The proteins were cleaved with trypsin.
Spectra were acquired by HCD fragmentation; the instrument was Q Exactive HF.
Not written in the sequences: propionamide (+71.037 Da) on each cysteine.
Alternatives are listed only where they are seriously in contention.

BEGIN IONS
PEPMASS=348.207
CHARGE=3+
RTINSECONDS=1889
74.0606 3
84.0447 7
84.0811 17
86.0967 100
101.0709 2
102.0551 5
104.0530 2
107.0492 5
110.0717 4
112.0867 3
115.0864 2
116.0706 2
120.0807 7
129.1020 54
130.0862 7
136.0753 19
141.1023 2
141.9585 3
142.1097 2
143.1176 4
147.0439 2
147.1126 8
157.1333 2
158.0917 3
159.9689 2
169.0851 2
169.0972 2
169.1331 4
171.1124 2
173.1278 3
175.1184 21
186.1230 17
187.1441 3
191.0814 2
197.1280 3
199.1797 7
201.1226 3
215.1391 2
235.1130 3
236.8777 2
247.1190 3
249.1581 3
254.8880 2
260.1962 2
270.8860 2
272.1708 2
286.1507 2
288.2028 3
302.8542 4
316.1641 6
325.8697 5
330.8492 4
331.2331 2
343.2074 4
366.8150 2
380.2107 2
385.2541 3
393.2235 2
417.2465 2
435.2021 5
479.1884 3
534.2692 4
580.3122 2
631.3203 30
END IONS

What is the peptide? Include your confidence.
- ILGKPVMER (confidence 98%)

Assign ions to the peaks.
* 175.1184 = y1
* 435.2021 = y3
* 534.2692 = y4
* 631.3203 = y5
* 316.1641 = y5 2+
* 380.2107 = y6 2+
* 158.0917 = y1-NH3
* 286.1507 = y2-H2O
* 199.1797 = a2
* 143.1176 = internal LG-CO
* 169.1331 = internal PV-CO
* 171.1124 = internal LG
* 186.1230 = internal GK
* 197.1280 = internal PV
* 84.0447 = imm. E-H2O
* 84.0811 = imm. K-NH3
* 86.0967 = imm. L/I
* 102.0551 = imm. E
* 104.0530 = imm. M
* 112.0867 = imm. R-NH3

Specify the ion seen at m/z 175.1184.
m/z 175.1184 = y1; the last residue (R), charge 1+.

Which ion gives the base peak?
The ion observed at m/z 86.0967 is imm. L/I. It represents the immonium ion of leucine or isoleucine.